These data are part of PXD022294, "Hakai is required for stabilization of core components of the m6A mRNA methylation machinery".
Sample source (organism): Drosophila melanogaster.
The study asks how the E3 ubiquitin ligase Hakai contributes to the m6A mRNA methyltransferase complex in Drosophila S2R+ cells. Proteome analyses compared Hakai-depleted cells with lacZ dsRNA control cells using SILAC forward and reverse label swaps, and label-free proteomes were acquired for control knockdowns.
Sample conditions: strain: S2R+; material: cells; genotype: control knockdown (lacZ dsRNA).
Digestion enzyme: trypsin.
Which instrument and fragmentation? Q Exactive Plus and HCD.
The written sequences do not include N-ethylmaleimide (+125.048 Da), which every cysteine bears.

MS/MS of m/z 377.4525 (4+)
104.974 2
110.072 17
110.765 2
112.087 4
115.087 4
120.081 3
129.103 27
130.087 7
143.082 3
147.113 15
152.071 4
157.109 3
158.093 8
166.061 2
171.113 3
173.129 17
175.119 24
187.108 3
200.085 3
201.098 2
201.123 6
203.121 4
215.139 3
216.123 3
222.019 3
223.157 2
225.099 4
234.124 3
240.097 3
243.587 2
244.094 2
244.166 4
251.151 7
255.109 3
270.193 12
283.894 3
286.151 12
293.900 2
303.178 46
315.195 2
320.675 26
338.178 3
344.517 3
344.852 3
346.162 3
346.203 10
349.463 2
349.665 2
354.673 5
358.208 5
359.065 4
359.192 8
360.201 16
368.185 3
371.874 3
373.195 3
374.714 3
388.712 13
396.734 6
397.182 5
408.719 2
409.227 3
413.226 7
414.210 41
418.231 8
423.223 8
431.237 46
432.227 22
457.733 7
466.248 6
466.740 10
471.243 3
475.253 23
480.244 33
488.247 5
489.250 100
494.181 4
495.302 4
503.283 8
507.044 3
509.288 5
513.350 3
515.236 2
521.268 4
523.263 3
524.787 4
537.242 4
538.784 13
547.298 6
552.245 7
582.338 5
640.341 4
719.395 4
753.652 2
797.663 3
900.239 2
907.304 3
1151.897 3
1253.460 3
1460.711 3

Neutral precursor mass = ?
The value is 1505.781 Da, the product of (m/z − 1.00728) and 4.

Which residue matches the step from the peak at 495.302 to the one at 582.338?
That is a gap of 87.036, so it matches serine (S) (residue mass 87.032).

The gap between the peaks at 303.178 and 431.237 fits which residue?
A residue mass of 128.059, that of glutamine (Q), matches the observed gap of 128.059.

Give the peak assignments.
  175.119 y1
  303.178 y2
  431.237 y3
  216.123 y3++
  270.193 b2
  495.302 b4
  582.338 b5
  719.395 b6
  360.201 b6++
  388.712 b7++
  432.227 b8++
  489.250 b9++
  538.784 b10++
  157.109 y1-H2O
  158.093 y1-NH3
  286.151 y2-NH3
  413.226 y3-H2O
  414.210 y3-NH3
  423.223 b8-H2O++
  480.244 b9-H2O++
  373.195 prec-NH3++++
  225.099 int SH
  110.072 immonium H
  112.087 immonium R-NH3

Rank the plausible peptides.
#1 RLPQSHGSNVQQR (99%)

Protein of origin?
Endoribonuclease Dcr-2 (Dcr-2, A1ZAW0), residues 854 to 866 (other genes whose proteins hold it: 1).

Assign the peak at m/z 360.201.
The peak at m/z 360.201 belongs to b6++, i.e. the first 6 residues (RLPQSH), charge 2+.

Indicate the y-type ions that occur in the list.
y1, y2 and y3.